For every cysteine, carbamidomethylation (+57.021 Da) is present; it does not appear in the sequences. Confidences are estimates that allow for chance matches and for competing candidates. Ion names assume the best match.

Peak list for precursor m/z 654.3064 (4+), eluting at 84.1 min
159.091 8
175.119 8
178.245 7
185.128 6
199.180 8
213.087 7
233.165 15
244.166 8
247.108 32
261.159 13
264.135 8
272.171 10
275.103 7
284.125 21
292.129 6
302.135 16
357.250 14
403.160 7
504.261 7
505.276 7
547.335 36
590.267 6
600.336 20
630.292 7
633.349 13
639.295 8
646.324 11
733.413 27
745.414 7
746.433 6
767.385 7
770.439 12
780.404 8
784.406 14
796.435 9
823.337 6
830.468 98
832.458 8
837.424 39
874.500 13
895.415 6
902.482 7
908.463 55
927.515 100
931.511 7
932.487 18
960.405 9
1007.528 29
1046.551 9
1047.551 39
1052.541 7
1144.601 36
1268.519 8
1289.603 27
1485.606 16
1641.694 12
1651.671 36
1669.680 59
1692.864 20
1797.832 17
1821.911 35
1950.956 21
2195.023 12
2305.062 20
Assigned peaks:
159.091 W immonium
175.119 y1
264.135 a2
272.171 y2
275.103 b2-17
292.129 b2
403.160 b3-17
504.261 internal RYPS
547.335 y4
733.413 y5
830.468 y6
927.515 y7
1485.606 b11-18
1669.680 b13-18
1692.864 y13
1821.911 y14
1950.956 y15
2195.023 y17
2305.062 y18-18
Call: QYQDEEEFDRYPSPPWFKPR
Confidence in the match: 99%
Calculated monoisotopic mass: 2613.1925 Da; Mass error: +1.5 ppm; Explained intensity: 43%; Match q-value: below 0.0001; From protein: Uncharacterized protein (g.18630, A0A1B6FTU5); Residues: 97-116; Measured neutral mass: 2613.196 Da; Order not shown by the fragments: Q1-Y2, D4-E5, F8-S13, F17-K18

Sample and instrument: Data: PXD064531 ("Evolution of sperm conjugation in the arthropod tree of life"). Sample details: organism: Cuerna striata; material: spermatostyles (pooled from several males); extract: SDS-PAGE gel slice, in-gel tryptic digest; fraction: gel slice 4. The proteins were cleaved with trypsin. The instrument used was Orbitrap Fusion Lumos.